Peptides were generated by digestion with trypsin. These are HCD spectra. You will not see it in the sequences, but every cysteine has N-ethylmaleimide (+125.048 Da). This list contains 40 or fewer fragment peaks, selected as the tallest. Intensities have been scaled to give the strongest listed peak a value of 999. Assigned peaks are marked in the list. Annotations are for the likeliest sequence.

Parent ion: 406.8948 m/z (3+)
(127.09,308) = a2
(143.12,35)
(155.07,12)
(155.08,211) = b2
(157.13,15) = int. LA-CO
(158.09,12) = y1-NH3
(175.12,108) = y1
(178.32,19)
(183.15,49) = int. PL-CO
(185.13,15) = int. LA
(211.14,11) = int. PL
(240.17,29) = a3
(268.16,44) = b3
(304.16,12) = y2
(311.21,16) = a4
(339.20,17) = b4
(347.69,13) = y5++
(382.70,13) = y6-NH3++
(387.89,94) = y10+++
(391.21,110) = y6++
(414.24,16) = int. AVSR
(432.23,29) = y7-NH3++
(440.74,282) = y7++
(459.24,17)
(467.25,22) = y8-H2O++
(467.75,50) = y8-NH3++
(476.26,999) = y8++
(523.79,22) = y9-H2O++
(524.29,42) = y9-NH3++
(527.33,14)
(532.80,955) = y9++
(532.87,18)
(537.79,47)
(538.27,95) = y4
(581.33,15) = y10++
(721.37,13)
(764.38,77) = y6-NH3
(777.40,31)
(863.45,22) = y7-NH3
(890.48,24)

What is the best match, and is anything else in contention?
GPLAVSRPHER - 0.99